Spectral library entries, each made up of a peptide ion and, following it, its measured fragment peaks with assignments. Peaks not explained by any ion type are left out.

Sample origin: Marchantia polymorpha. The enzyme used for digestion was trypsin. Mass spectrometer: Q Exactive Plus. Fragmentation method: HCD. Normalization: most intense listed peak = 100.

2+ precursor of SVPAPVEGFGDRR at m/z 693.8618
159.112 → 17 a2, 169.096 → 11 b2-H2O, 175.118 → 15 y1, 187.108 → 7 b2, 284.161 → 4 b3
331.219 → 22 y2, 354.185 → 3 y6 2+, 494.258 → 4 PAPVE internal, 508.250 → 6 y9-NH3 2+, 516.763 → 19 y9 2+
552.285 → 4 y10 2+, 592.296 → 10 y11-NH3 2+, 600.808 → 100 y11 2+, 633.302 → 5 y5-NH3, 684.854 → 7 parent-H2O 2+
707.354 → 7 y6, 1014.506 → 4 y9-H2O, 1032.518 → 5 y9, 1200.602 → 5 y11
Confidence: 0.99

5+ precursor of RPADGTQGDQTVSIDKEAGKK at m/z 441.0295
101.071 → 28 imm(Q), 129.102 → 46 y1-H2O, 130.086 → 16 y1-NH3, 147.113 → 20 y1, 173.055 → 9 DG internal
173.128 → 49 TV-CO internal, 201.123 → 11 TV internal, 254.160 → 12 b2, 290.643 → 12 b6-H2O 2+, 325.197 → 15 b3
388.221 → 12 y7 2+, 403.266 → 11 y4, 444.761 → 13 y8 2+, 488.276 → 100 y9 2+, 497.246 → 31 b5
537.810 → 19 y10 2+, 580.284 → 14 b6-H2O, 588.334 → 15 y11 2+, 598.293 → 14 b6, 643.851 → 9 y12-NH3 2+
775.430 → 28 y7, 975.538 → 9 y9
Confidence: 0.99